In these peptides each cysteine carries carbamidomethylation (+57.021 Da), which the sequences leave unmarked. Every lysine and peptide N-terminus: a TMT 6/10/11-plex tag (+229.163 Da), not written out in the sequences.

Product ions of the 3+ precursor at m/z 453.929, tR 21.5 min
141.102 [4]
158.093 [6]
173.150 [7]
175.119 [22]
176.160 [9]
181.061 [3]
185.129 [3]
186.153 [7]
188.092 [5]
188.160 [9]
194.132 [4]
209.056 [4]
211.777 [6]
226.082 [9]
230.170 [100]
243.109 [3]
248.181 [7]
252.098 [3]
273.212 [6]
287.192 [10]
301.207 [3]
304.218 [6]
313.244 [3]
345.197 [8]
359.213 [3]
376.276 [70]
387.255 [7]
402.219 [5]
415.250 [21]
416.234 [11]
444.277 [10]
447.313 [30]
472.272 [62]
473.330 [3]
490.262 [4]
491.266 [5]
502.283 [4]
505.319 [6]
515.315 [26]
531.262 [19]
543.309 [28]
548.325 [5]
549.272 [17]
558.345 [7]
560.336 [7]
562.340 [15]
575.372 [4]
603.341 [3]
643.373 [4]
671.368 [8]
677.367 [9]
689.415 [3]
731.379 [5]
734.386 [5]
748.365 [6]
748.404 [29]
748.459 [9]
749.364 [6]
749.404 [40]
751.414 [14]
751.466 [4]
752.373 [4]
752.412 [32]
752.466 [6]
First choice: GQGAQNQAK 0.99
Formula: C51[13C]8H100N16[15N]2O18
Explained intensity: 49%
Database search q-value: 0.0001
Protein match: Ribosome-binding protein 1 (Rrbp1, Q99PL5)
Protein positions: 201-209
Order not fixed by the main ion series: none
Assignments:
230.170 cleaved tag
376.276 y1
472.272 b3
447.313 y2
543.309 b4
515.315 a4
415.250 b2
444.277 a3
287.192 b1
671.368 b5
387.255 a2
558.345 y3-NH3
575.372 y3
643.373 a5
689.415 y4

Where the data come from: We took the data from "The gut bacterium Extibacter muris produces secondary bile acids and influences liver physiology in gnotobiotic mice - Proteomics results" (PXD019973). Sample source (organism): Mus musculus. Conditions of this sample: material: liver. Proteins were proteolysed with trypsin. The peptides were measured on Q Exactive HF.